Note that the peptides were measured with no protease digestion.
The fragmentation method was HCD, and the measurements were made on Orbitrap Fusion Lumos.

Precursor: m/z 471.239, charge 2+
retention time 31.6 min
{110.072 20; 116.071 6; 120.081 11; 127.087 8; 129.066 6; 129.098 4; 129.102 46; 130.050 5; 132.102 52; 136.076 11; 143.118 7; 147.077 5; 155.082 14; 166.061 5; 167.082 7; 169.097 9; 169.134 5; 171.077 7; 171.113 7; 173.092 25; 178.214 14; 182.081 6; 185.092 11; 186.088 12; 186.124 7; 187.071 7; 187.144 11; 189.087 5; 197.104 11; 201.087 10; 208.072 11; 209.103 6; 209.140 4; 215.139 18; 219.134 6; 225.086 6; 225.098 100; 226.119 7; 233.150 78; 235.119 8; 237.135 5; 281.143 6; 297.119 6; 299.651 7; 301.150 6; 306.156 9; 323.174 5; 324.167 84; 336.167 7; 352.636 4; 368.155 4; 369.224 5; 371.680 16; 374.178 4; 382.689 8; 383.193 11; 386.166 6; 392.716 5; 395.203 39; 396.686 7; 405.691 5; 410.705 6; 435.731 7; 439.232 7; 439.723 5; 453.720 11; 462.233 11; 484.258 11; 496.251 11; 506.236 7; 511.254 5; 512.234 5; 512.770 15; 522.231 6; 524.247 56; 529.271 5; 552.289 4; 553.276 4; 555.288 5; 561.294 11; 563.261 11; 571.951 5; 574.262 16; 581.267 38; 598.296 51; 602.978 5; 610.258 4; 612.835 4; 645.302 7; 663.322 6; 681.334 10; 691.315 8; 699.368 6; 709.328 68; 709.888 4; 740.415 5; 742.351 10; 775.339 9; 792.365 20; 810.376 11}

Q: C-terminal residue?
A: L/I, leucine or isoleucine.

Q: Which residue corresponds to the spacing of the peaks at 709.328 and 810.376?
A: Delta = 101.048; match: threonine (T) (residue mass 101.048).

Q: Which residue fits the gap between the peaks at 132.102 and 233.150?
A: Observed difference: 101.048. Matching residue: threonine (T). Residue mass: 101.048.

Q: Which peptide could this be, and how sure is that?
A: SHVAEGQTL (very strong)

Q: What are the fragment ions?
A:
| m/z | ion |
|---|---|
| 132.102 | y1 |
| 233.150 | y2 |
| 225.098 | b2 |
| 324.167 | b3 |
| 395.203 | b4 |
| 524.247 | b5 |
| 581.267 | b6 |
| 709.328 | b7 |
| 810.376 | b8 |
| 405.691 | b8^2+ |
| 215.139 | y2-H2O |
| 699.368 | y7-H2O |
| 306.156 | b3-H2O |
| 506.236 | b5-H2O |
| 563.261 | b6-H2O |
| 691.315 | b7-H2O |
| 792.365 | b8-H2O |
| 396.686 | b8-H2O^2+ |
| 197.104 | a2 |
| 496.251 | a5 |
| 553.276 | a6 |
| 681.334 | a7 |
| 462.233 | prec-H2O^2+ |
| 143.118 | VA-CO internal |
| 171.113 | VA internal |
| 173.092 | AE-CO internal |
| 186.088 | GQ internal |
| 187.071 | EG internal |
| 201.087 | AE internal |
| 209.140 | HV-CO internal |
| 237.135 | HV internal |
| 386.166 | AEGQ internal |
| 110.072 | imm. H |

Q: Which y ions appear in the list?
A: y1 and y2.

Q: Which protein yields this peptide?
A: Basement membrane-specific heparan sulfate proteoglycan core protein (HSPG2, P98160), residues 2161 to 2169.

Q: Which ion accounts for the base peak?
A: The m/z 225.098 peak is b2, meaning the first 2 residues (SH), charge 1+.

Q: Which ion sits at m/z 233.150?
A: The peak at m/z 233.150 is the ion y2, which here means the last 2 residues (TL), charge 1+.